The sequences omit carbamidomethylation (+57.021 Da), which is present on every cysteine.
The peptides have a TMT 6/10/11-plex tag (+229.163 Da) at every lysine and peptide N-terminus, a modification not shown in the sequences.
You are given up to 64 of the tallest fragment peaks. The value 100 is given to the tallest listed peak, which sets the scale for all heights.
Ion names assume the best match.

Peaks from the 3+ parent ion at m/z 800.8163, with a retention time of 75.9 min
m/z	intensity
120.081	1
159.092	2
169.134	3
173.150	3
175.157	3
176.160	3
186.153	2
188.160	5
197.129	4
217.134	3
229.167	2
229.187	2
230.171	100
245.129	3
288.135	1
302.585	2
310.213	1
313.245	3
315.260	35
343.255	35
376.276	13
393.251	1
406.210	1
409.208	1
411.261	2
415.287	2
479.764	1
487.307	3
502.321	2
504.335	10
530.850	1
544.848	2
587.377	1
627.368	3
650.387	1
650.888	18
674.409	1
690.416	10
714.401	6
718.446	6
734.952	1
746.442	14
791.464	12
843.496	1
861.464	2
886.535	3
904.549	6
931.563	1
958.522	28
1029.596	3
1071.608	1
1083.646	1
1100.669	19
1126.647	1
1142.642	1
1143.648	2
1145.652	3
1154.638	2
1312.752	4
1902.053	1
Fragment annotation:
376.276	y1
504.335	y2
690.416	y3
791.464	y4
904.549	y5
1100.669	y7
1312.752	y9
1029.596	y14 2+
343.255	b1
587.377	b3
674.409	b4
544.848	b6 2+
650.888	b8 2+
487.307	y2-NH3
886.535	y5-H2O
1083.646	y7-NH3
315.260	a1
169.134	internal-PV-CO
197.129	internal-PV
217.134	internal-PF-CO
245.129	internal-PF
288.135	internal-TW
310.213	internal-PVI
409.208	internal-PDPV
411.261	internal-PVIT
415.287	internal-GK
502.321	internal-SGK
627.368	internal-GKPD
746.442	internal-PFSGK
843.496	internal-PFSGKP
120.081	immonium F
159.092	immonium W
230.171	cleaved tag
Peptide: IPFSGKPDPVITWQK
Posterior probability: 99%
Competing matches: none found
Calculated mass: 2399.4185 Da
Mass error: +3.6 ppm
Intensity explained: 79%
Source protein: Titin (Ttn, A2ASS6)
Protein positions: 32838-32852
Observed mass: 2399.427 Da

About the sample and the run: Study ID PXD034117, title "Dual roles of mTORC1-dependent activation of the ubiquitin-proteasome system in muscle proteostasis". Organism of origin: Mus musculus. The sample: material: skeletal muscle. The proteins underwent trypsin digestion. Tandem mass spectra were obtained on Q Exactive HF.